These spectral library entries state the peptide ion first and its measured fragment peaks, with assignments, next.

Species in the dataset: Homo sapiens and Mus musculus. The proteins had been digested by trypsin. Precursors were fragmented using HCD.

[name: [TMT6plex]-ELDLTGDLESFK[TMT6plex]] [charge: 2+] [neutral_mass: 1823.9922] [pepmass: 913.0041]
#Mass	Relative	Ion
110.071	0.19
120.081	0.10	immonium F
122.394	0.02
125.683	0.02
132.143	0.02
136.075	0.04
155.081	0.02
156.076	0.03
156.121	0.03
167.081	0.03
173.149	0.05
175.119	0.12
176.159	0.07
178.302	0.06
188.160	0.06
197.130	0.03
226.120	0.08
227.910	0.03
229.118	0.05	int LD
229.168	0.03
230.170	1.00	tag ion
235.119	0.06
248.181	0.10
273.214	0.04
284.126	0.04
325.186	0.03
331.218	0.18	a1+
345.196	0.06
359.214	0.39	b1+
376.276	0.56	y1+
387.188	0.04	int DLTG
435.278	0.06
444.306	0.05	a2+
446.246	0.07
472.298	0.17	b2+
492.274	0.04
504.337	0.08
505.326	0.06
523.343	0.15	y2+
565.328	0.03
575.292	0.12
587.325	0.82	b3+
593.313	0.06
601.353	0.05
610.378	0.28	y3+
611.374	0.04
615.312	0.04
660.344	0.26
662.338	0.04
680.342	0.06
688.372	0.24
700.407	0.16	b4+
739.419	0.12	y4+
781.397	0.04
791.402	0.04
793.904	0.05
801.455	0.09	b5+
809.393	0.09
835.456	0.05
852.503	0.20	y5+
858.471	0.05	b6+
888.539	0.12
889.529	0.05
904.005	0.13	p-H2O++
904.481	0.06	p-NH3++
933.542	0.06
937.453	0.11
967.517	0.06
972.526	0.12
973.511	0.43	b7+
1024.553	0.20	y7+
1086.589	0.08	b8+
1087.564	0.05
1092.546	0.05
1125.595	0.12	y8+
1165.584	0.05
1215.625	0.15	b9+
1238.682	0.13	y9+
1295.628	0.05
1322.717	0.04
1353.710	0.08	y10+
1449.714	0.04
1466.795	0.08	y11+
1467.748	0.06
1595.828	0.05
1650.835	0.05
1666.892	0.05
1667.875	0.17
1668.854	0.10
1669.882	0.12
ID confidence: near certain

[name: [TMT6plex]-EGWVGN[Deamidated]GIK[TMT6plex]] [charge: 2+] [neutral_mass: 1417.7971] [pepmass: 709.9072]
#Mass	Relative	Ion
110.071	0.03
136.075	0.02
173.149	0.07
175.119	0.03
175.156	0.03
176.159	0.07
178.298	0.02
186.152	0.04
188.159	0.07
230.170	1.00	tag ion
248.181	0.05
287.192	0.02
301.209	0.02
301.244	0.15
303.224	0.03
315.259	0.09
329.238	0.22
331.218	0.19	a1+
343.254	0.13
344.215	0.02
359.212	0.15	b1+
376.275	0.32	y1+
392.261	0.02
398.263	0.02
416.226	0.07
416.271	0.13
417.239	0.07
430.287	0.04
444.300	0.04
457.296	0.03
458.299	0.03
464.278	0.02
472.344	0.02
475.344	0.05
486.306	0.03
489.359	0.03	y2+
492.285	0.02
501.356	0.05
511.346	0.02
517.334	0.02
529.354	0.08	y3-NH3+
544.331	0.02
545.328	0.05
546.308	0.02
546.381	0.39	y3+
560.364	0.02
562.344	0.02
563.341	0.05
574.318	0.11	a3+
576.390	0.07
602.313	0.15	b3+
616.351	0.08
617.346	0.02
644.389	0.02
646.377	0.02
661.406	0.05	y4+
664.388	0.02
673.385	0.03
674.390	0.04
688.407	0.02
689.474	0.06
692.408	0.05
693.383	0.06
701.393	0.08
701.919	0.02
702.388	0.08
718.430	0.08	y5+
719.431	0.09
731.378	0.16
758.403	0.02	b5+
759.406	0.05
775.415	0.02
776.412	0.03
777.414	0.04
802.433	0.03
804.499	0.04
817.494	0.03	y6+
818.496	0.05
844.456	0.03
873.429	0.14	b6+
874.432	0.21
901.485	0.02
931.457	0.03
945.508	0.03
976.553	0.04
1016.554	0.02
1026.562	0.02
1044.555	0.04
1061.597	0.04
1062.554	0.02
1089.628	0.02
1190.652	0.04
1243.699	0.02
1244.685	0.02
1245.693	0.02
1247.674	0.02
1261.689	0.07
1262.693	0.15
1264.702	0.10
1266.719	0.03
ID confidence: near certain

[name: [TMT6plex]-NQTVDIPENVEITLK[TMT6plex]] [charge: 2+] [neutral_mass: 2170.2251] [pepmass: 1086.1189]
#Mass	Relative	Ion
176.160	0.04
178.304	0.04
178.444	0.03
185.653	0.03
214.577	0.04
225.180	0.03
230.170	0.54	tag ion
316.219	0.08	a1+
341.144	0.14	int PEN
344.212	0.19	b1+
344.253	0.06
376.275	0.37	y1+
440.215	0.07	int PENV
444.277	0.07	a2+
472.271	0.16	b2+
489.361	0.18	y2+
545.321	0.06	a3+
555.303	0.05	b3-H2O+
557.294	0.07
569.255	0.05	int PENVE
573.320	0.24	b3+
590.407	0.20	y3+
644.403	0.05
670.389	0.05
672.387	0.13	b4+
682.338	0.05	int PENVEI
690.397	0.05
703.485	0.11	y4+
770.393	0.07	b5-NH3+
787.413	1.00	b5+
832.523	0.07	y5+
872.512	0.08
886.518	0.08
887.518	0.08
900.494	0.31	b6+
931.594	0.05	y6+
1064.599	0.04
1077.623	0.04	p-NH3++
1078.105	0.06
1271.742	0.18	y9+
1272.741	0.30
1385.848	0.05
1582.845	0.04
ID confidence: near certain

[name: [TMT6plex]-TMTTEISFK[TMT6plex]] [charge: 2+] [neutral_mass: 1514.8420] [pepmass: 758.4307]
#Mass	Relative	Ion
110.071	0.05
120.081	0.03	immonium F
136.076	0.03
173.149	0.06
175.119	0.14
175.156	0.02
176.159	0.08
186.153	0.04
188.159	0.08
201.124	0.03
230.170	1.00	tag ion
231.098	0.02
245.077	0.04
248.181	0.08
271.176	0.04
273.211	0.04
287.191	0.06
288.201	0.03
301.207	0.02
301.245	0.03
303.223	0.09	a1+
312.156	0.02	int EIS-H2O
313.207	0.03
313.244	0.02
329.239	0.05
330.167	0.02	int EIS
331.174	0.03
331.218	0.24	b1+
340.150	0.09
343.254	0.02
358.160	0.13
358.211	0.02
359.213	0.04
367.232	0.03
376.276	0.33	y1+
416.258	0.02
434.263	0.06	a2+
444.245	0.03	b2-H2O+
453.243	0.03
457.298	0.03
462.258	0.13	b2+
471.245	0.05
473.323	0.04
519.281	0.03
523.343	0.11	y2+
529.333	0.03
531.297	0.03
535.311	0.05	a3+
544.325	0.02
546.379	0.04
555.329	0.02
556.337	0.02
563.306	0.09	b3+
573.345	0.04
574.347	0.10
610.375	0.24	y3+
617.392	0.03
620.342	0.03
627.374	0.03
636.358	0.04	a4+
644.385	0.04
645.385	0.14
646.345	0.03	b4-H2O+
648.384	0.02
658.424	0.11
664.356	0.09	b4+
691.363	0.03
692.407	0.05
694.421	0.10
723.460	0.10	y4+
726.416	0.04
736.416	0.05
740.427	0.04
749.413	0.07
749.925	0.03
762.401	0.03
765.401	0.10	a5+
775.382	0.04	b5-H2O+
793.396	0.33	b5+
834.472	0.02
852.498	0.06	y5+
878.493	0.04
906.479	0.15	b6+
929.463	0.02
953.548	0.07	y6+
970.511	0.02
975.495	0.03	b7-H2O+
993.512	0.08	b7+
1054.592	0.06	y7+
1112.598	0.02
1122.563	0.03	b8-H2O+
1129.570	0.03
1185.644	0.05	y8+
1286.697	0.05
1341.705	0.02
1342.699	0.02
1357.728	0.08
1358.723	0.19
1360.742	0.09
1361.724	0.12
ID confidence: near certain

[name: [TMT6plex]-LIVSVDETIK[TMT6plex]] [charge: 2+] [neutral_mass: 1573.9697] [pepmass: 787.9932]
#Mass	Relative	Ion
110.071	0.11
117.469	0.02
118.381	0.02
120.081	0.06
132.888	0.02
136.075	0.05
139.413	0.03
149.294	0.09
149.324	0.03
157.095	0.03
173.150	0.06
175.118	0.06
175.156	0.06
176.159	0.08
183.149	0.03
186.154	0.03
188.160	0.08
230.170	1.00	tag ion
248.179	0.09
315.259	0.24	a1+
322.187	0.07
343.254	0.68	b1+
376.276	0.56	y1+
377.238	0.12
428.344	0.07	a2+
456.338	0.50	b2+
489.359	0.19	y2+
508.277	0.13
533.022	0.04
555.409	0.31	b3+
573.283	0.27
590.408	0.17	y3+
607.346	0.09
642.439	0.19	b4+
644.366	0.04
652.357	0.04
719.450	0.21	y4+
729.439	0.07
741.504	0.06	b5+
755.875	0.05
778.974	0.06
795.465	0.05
834.481	0.18	y5+
835.469	0.05
856.532	0.21	b6+
878.440	0.05
933.542	0.09	y6+
935.519	0.05
938.482	0.17
985.581	0.09	b7+
1020.577	0.28	y7+
1058.074	0.04
1086.623	0.05	b8+
1119.646	0.20	y8+
1232.726	0.16	y9+
1345.814	0.05
1416.851	0.09
1417.839	0.20
1419.858	0.15
1420.853	0.16
ID confidence: near certain

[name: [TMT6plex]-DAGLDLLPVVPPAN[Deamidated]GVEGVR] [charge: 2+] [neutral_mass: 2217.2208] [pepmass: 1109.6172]
#Mass	Relative	Ion
110.071	0.05
158.091	0.03	y1-NH3+
169.132	0.03	int PV-CO
175.118	0.18	y1+
178.294	0.02
188.159	0.02
197.128	0.03	int PV
230.169	0.16	tag ion
246.164	0.03
247.196	0.02
248.178	0.02
266.148	0.03	int PPA
273.212	0.04
274.186	0.02	y2+
286.138	0.02	int GLD
290.147	0.01
314.181	0.02	y3-NH3+
331.208	0.17	y3+
345.196	0.19	b1+
376.275	0.02
381.176	0.10	int PPAN[Deamidated]
388.236	0.04	a2+
414.232	0.01
416.233	0.10	b2+
423.197	0.02
443.221	0.02	y4-NH3+
458.280	0.03
473.254	0.14	b3+
498.756	0.01	y10++
557.348	0.02
558.344	0.09	a4+
559.339	0.03
586.339	0.11	b4+
599.315	0.03	y6-NH3+
603.364	0.02
616.340	0.99	y6+
621.345	0.02
629.382	0.02
658.388	0.05
659.379	0.02
666.304	0.02
667.296	0.02
683.349	0.02	b5-H2O+
685.364	0.05
686.379	0.06
701.365	1.00	b5+
712.349	0.02
713.353	0.05	y7-H2O+
714.346	0.05	y7-NH3+
731.366	0.15	y7+
776.390	0.01
786.453	0.05	a6+
802.405	0.02	y8+
806.362	0.02
813.455	0.02
814.449	0.48	b6+
822.393	0.02
833.471	0.02
839.412	0.02
840.416	0.03
860.443	0.03
861.437	0.03
899.528	0.08
909.521	0.03	b7-H2O+
927.532	0.43	b7+
936.475	0.02
962.498	0.02
978.498	0.06	y10-H2O+
979.490	0.11	y10-NH3+
982.462	0.02
996.508	0.30	y10+
1024.581	0.04	b8+
1077.555	0.02
1095.595	0.03
1096.595	0.05
1111.510	0.04
1123.653	0.07	b9+
1126.544	0.02
1194.647	0.02	y12+
1195.687	0.02
1222.721	0.04	b10+
1223.719	0.06	b10+ iso1
1255.579	0.02
1256.605	0.02
1274.698	0.02
1275.671	0.01
1289.595	0.01
1291.697	0.22	y13+
1292.699	0.34	y13+ iso1
1295.632	0.01
1386.700	0.02
1404.777	0.03	y14+
1405.773	0.06
1517.856	0.04	y15+
1518.863	0.09
1598.769	0.02
1633.879	0.04
1649.769	0.03
1650.763	0.04
1875.019	0.02
ID confidence: near certain